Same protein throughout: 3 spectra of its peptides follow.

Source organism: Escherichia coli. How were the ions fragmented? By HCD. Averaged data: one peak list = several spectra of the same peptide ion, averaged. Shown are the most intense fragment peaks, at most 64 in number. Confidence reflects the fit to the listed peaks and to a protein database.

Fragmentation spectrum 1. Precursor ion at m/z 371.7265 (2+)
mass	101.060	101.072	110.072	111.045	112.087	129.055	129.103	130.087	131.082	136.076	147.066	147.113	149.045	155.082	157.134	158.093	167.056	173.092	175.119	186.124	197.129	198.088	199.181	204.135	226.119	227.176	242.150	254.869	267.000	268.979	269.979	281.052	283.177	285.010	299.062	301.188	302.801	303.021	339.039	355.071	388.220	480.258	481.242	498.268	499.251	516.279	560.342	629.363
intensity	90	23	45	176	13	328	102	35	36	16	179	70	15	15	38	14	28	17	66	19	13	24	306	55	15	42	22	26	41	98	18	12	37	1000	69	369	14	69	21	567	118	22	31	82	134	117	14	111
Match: IIQSPGK - firm
Peak identities:
mz,ion
147.11,y1 +K
204.14,y2 +G
301.19,y3 +P
388.22,y4 +S
516.28,y5 +Q
629.36,y6 +I
227.18,b2 +II
129.10,y1-H2O
130.09,y1-NH3
186.12,y2-H2O
283.18,y3-H2O
498.27,y5-H2O
499.25,y5-NH3
199.18,a2
101.07,Imm-Q

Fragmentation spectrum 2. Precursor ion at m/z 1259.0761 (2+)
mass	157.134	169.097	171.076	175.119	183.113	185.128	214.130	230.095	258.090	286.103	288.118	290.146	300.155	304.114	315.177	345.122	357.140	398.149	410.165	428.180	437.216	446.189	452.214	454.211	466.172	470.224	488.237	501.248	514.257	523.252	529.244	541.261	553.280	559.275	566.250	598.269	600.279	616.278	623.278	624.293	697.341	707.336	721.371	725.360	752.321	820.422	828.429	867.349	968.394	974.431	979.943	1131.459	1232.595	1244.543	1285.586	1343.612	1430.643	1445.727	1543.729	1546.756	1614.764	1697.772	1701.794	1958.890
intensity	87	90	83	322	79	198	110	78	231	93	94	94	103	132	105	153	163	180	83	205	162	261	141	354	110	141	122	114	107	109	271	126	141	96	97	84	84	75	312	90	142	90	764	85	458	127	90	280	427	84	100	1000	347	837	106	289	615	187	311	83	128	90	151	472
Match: IASTDAPC(cam)SALSVIYTDEGEFDR - firm
Peak identities:
mz,ion
175.12,y1 +R
290.15,y2 +D
437.22,y3 +F
623.28,y5 +GE
752.32,y6 +E
867.35,y7 +D
968.39,y8 +T
1131.46,y9 +Y
1244.54,y10 +I
1343.61,y11 +V
1430.64,y12 +S
1543.73,y13 +L
1614.76,y14 +A
1701.79,y15 +S
1958.89,y17 +PC(cam)
979.94,y17++
185.13,b2 +IA
488.24,b5 +STD
559.28,b6 +A
974.43,b10
470.22,b5-H2O
541.26,b6-H2O
157.13,a2
169.10,internal-AP
230.10,internal-PC(cam)-CO
258.09,internal-PC(cam)
286.10,internal-STD-H2O
288.12,internal-TDA
304.11,internal-STD
345.12,internal-PC(cam)S
529.24,internal-PC(cam)SAL
616.28,internal-PC(cam)SALS

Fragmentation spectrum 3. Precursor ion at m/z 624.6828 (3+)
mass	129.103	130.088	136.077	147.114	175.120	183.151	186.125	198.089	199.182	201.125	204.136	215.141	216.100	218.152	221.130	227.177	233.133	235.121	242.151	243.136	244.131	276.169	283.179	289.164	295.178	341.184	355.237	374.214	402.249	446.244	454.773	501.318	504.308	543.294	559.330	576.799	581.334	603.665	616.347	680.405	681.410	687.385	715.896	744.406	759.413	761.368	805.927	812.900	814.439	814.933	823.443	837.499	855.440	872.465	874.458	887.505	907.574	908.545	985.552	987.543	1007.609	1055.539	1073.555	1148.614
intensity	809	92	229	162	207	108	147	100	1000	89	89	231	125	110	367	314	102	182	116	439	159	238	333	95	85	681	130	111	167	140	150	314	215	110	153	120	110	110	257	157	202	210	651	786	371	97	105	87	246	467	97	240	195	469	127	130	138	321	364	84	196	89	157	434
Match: IIQSPGKYIQGADVINR - firm
Peak identities:
mz,ion
175.12,y1 +R
289.16,y2 +N
402.25,y3 +I
501.32,y4 +V
616.35,y5 +D
687.39,y6 +A
744.41,y7 +G
872.47,y8 +Q
985.55,y9 +I
1148.61,y10 +Y
715.90,y13++ +PGK
759.41,y14++ +S
823.44,y15++ +Q
227.18,b2 +II
355.24,b3 +Q
887.51,b8
855.44,y8-NH3
814.44,y15-H2O++
814.93,y15-NH3++
199.18,a2
186.13,internal-GK
198.09,internal-QS-H2O
216.10,internal-QS
242.15,internal-IQ
283.18,internal-PGK
446.24,internal-PGKY
559.33,internal-PGKYI
136.08,Imm-Y

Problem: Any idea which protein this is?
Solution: Glycerol dehydrogenase (gldA, P0A9S5).

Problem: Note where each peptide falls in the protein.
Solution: IIQSPGK (4-10), IIQSPGKYIQGADVINR (4-20), IASTDAPCSALSVIYTDEGEFDR (117-139).

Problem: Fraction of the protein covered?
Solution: That is 40 of 367 residues, so 11%.